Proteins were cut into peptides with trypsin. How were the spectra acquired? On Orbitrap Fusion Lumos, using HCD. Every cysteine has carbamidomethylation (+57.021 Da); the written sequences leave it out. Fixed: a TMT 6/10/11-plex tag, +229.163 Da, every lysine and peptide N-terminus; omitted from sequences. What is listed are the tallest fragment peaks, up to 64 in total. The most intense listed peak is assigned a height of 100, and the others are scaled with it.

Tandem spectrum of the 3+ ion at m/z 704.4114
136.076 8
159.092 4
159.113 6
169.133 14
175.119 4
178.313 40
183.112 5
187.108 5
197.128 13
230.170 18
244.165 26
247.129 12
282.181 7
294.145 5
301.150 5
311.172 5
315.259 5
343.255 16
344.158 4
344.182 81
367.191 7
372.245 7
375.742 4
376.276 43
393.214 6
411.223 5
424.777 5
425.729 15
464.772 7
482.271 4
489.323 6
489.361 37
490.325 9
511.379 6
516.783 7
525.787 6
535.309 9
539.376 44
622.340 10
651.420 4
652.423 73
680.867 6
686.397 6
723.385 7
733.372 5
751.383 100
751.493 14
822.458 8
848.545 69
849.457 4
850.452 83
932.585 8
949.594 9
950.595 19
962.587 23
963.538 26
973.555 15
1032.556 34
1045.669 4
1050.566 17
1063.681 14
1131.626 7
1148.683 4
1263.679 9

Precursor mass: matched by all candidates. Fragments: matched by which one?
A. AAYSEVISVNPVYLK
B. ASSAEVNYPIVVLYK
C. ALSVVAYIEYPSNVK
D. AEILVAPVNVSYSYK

Best fit: A
Matched b and y fragment ions: 16 for A, 3 for B, 2 for C and 1 for D.

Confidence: high, 99%
Fragment assignments: 751.38 b5 | 850.45 b6 | 652.42 y3 | 848.55 y5 | 376.28 y1 | 489.36 y2 | 1032.56 b8-H2O | 963.54 b7 | 962.59 y6 | 230.17 cleaved tag | 1050.57 b8 | 169.13 internal-PV-CO | 751.49 y4 | 197.13 internal-PV | 622.34 b4 | 535.31 b3 | 1263.68 b10 | 136.08 immonium Y | 822.46 a6 | 1131.63 b9-H2O | 723.39 a5 | 372.25 b2 | 159.11 internal-SV-CO | 733.37 b5-H2O | 301.15 internal-SVN | 311.17 internal-VNP | 187.11 internal-SV | 424.78 y5^2 | 1148.68 y8